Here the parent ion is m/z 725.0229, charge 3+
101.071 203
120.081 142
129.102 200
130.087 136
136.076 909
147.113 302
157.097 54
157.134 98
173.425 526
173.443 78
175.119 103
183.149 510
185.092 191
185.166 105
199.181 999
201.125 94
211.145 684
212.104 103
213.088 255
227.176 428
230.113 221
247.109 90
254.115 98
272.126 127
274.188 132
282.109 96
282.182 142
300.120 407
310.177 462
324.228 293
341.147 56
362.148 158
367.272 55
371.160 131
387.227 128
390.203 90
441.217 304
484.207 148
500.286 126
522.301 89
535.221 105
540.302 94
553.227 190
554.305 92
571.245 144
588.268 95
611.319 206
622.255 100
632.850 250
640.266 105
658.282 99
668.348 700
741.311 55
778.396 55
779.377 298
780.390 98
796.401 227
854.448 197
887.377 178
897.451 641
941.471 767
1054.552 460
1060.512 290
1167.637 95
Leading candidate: ILPDSPSSSTQYTQGGLMYK
Posterior probability: 99%
Modifications: none
Elemental formula: C95H149N23O33S
Intensity explained: 64%
Cleavages seen: 11 of 19
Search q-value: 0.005
Annotation: 101.07 (imm. Q), 129.10 (y1-H2O), 130.09 (y1-NH3), 136.08 (imm. Y), 147.11 (y1), 157.10 (internal SP-CO), 183.15 (internal LP-CO), 185.09 (internal SP), 199.18 (a2), 211.15 (internal LP), 212.10 (internal TQ-H2O), 213.09 (internal PD), 227.18 (b2), 230.11 (internal TQ), 254.12 (internal SPS-H2O), 272.13 (internal SPS), 282.11 (internal PDS-H2O), 300.12 (internal PDS), 310.18 (y2), 324.23 (b3), 441.22 (y3), 484.21 (internal PDSPS), 554.31 (y4), 611.32 (y5), 668.35 (y6), 779.38 (y7-NH3), 796.40 (y7), 897.45 (y8), 1060.51 (y9)

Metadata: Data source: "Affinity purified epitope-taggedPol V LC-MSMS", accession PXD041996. The sample was obtained from Arabidopsis thaliana. The sample: strain: T87 cell line; material: cultured cells; genotype: stably expressing 3xFLAG-10xHis-NRPE1 and GFP; extract: anti-FLAG affinity purified Pol V complex; medium: JPL3 medium. Enzymatic digestion was performed using trypsin. Precursors were fragmented using HCD; instrument: Q Exactive.